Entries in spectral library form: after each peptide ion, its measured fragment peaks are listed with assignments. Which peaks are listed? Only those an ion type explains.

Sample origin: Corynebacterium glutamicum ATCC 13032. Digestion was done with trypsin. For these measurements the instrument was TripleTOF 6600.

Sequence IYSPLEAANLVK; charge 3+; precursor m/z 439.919
102.056	748	imm. E
136.078	692	imm. Y
147.116	788	y1
246.184	931	y2
249.163	540	a2
257.126	838	internal AAN
277.156	999	b2
298.179	248	internal SPL
299.173	596	internal ANL
346.178	298	b3-H2O
364.191	709	b3
370.211	440	internal AANL
461.242	242	b4
544.362	397	y5
615.378	397	y6
703.376	99	b6
726.414	248	y7-H2O
744.435	344	y7
Assignment confidence: 0.99

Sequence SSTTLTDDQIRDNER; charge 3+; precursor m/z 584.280
147.077	835	a2
258.111	392	b3-H2O
418.206	999	y3
499.268	380	internal IRDN
515.216	253	y4-H2O
523.258	657	y8++
533.239	518	y4
672.315	317	y5-NH3
785.393	611	y6-NH3
913.439	334	y7-NH3
930.484	392	y7
1028.483	495	y8-NH3
1143.523	282	y9-NH3
1160.533	317	y9
1244.556	393	y10-NH3
1261.558	847	y10
1374.659	508	y11
1475.726	455	y12
Assignment confidence: 0.99